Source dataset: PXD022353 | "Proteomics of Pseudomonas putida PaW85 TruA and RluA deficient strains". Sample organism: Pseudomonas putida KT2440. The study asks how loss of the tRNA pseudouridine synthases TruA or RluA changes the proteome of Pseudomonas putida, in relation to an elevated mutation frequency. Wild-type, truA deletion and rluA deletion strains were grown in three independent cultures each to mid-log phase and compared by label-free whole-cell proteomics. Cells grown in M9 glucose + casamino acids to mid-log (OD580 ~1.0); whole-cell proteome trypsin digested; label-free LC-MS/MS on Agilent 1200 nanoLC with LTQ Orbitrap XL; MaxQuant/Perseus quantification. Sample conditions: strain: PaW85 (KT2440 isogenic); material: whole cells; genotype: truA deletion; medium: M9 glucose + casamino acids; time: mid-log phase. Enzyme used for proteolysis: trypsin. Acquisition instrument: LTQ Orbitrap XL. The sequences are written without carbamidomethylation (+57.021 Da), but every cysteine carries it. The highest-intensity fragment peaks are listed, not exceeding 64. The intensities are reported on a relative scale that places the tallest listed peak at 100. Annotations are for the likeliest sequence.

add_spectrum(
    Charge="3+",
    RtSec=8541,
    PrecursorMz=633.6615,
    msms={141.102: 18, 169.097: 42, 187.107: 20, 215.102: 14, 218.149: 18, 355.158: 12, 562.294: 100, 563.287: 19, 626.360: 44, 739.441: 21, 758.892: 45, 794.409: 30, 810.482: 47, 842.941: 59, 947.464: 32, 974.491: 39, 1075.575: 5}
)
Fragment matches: 187.107 a2, 215.102 b2, 218.149 y2, 355.158 internal-DPAA, 562.294 y17(3+), 758.892 y15(2+), 794.409 y16(2+), 842.941 y17(2+), 947.464 y9, 1075.575 y10
Putative peptide: VDPAADAALKADLEATEAK (prob. 0.90)
PTMs: none
Formula: C81H135N21O31
Calculated mass: 1897.9633 Da
Intensity explained: 59%
Bond coverage: 6 of 18
Neutral mass: 1897.963 Da
Looks chimeric with: KVVFVGDGDGIALSAAHLK (3+, m/z 633.02): 626.360 y6, 739.441 y7, 810.482 y8, 974.491 b10